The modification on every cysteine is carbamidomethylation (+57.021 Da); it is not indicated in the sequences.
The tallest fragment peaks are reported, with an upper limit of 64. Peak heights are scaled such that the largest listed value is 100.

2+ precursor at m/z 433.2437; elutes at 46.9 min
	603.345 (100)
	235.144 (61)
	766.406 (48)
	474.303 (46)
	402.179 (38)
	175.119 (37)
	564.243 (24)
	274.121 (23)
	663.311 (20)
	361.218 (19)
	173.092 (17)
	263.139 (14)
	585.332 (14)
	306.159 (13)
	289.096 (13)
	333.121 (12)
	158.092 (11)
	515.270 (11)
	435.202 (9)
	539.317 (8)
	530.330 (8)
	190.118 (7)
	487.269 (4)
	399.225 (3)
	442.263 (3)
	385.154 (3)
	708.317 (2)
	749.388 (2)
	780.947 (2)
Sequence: VYEISVR - 99%
Mods: none
Monoisotopic mass: 864.4705 Da
Share of listed intensity explained: 61%
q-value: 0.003
Stretches of unproven order: S5-V6
Fragment matches:
158.09  y1-17
175.12  y1
235.14  a2
263.14  b2
361.22  y3
474.30  y4
585.33  y5-18
603.35  y5
749.39  y6-17
766.41  y6

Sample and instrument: The sample comes from Salmo salar. Recorded for this sample: material: blood plasma. The sample was digested using trypsin. Mass spectrometer used: Q Exactive.